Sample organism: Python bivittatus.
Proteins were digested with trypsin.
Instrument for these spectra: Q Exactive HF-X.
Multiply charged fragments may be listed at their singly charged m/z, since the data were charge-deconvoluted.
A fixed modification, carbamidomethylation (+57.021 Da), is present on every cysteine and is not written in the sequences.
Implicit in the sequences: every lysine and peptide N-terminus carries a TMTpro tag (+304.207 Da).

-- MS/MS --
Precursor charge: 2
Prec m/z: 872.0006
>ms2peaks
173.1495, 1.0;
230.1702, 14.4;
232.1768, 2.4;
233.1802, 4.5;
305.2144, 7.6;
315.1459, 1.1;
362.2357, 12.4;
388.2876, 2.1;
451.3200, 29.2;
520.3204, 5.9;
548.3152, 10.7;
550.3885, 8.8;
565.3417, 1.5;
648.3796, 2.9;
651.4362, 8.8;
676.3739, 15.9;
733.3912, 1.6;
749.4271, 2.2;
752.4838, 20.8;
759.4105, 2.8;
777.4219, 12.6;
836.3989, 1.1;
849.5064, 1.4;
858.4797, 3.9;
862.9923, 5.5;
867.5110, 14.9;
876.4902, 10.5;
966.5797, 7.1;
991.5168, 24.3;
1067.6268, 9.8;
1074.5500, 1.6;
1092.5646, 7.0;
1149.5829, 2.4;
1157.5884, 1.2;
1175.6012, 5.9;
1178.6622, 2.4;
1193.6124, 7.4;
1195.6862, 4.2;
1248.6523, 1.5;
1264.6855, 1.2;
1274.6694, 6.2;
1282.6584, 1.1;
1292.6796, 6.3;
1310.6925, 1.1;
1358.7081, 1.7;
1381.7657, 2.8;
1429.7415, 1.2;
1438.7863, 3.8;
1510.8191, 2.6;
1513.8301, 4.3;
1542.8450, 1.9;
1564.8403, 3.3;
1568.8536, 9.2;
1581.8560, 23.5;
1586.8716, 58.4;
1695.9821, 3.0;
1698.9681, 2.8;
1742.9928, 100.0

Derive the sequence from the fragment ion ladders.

The precursor at m/z 872.0006 with charge 2+ has a neutral mass of 1741.987 Da.

We read the y series from the C-terminus, starting from water plus a proton (19.018):
y1 451.3200: +432.3022 = K(+304.21)
y2 550.3885: +99.0685 = V
y3 651.4362: +101.0477 = T
y4 752.4838: +101.0476 = T
y5 867.5110: +115.0272 = D
y6 966.5797: +99.0687 = V
y7 1067.6268: +101.0471 = T
y8 1195.6862: +128.0594 = Q
y9 1381.7657: +186.0795 = W
Step from the last y ion to MH+: 361.23 = G with the terminal +304.21

Take a proton (1.007) as the start and read the b series from the N-terminus:
b1 362.2357: +361.2284 = G with the terminal +304.21
b2 548.3152: +186.0795 = W
b3 676.3739: +128.0587 = Q
b4 777.4219: +101.0480 = T
b5 876.4902: +99.0683 = V
b6 991.5168: +115.0266 = D
b7 1092.5646: +101.0478 = T
b8 1193.6124: +101.0478 = T
b9 1292.6796: +99.0672 = V
From the final b ion to the whole peptide (MH+ minus water): 432.30 = K(+304.21)

It matches GWQTVDTTVK, which is 1741.986 Da by calculation.

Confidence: confident
Fragment ions:
305.21 → tag ion
315.15 → WQ internal
362.24 → b1
451.32 → y1
520.32 → a2
548.32 → b2
550.39 → y2
648.38 → a3
651.44 → y3
676.37 → b3
749.43 → a4
752.48 → y4
759.41 → b4-H2O
777.42 → b4
849.51 → y5-H2O
858.48 → b5-H2O
862.99 → prec-H2O^2+
867.51 → y5
876.49 → b5
966.58 → y6
991.52 → b6
1067.63 → y7
1074.55 → b7-H2O
1092.56 → b7
1175.60 → b8-H2O
1178.66 → y8-NH3
1193.61 → b8
1195.69 → y8
1264.69 → a9
1274.67 → b9-H2O
1292.68 → b9
1381.77 → y9
1742.99 → prec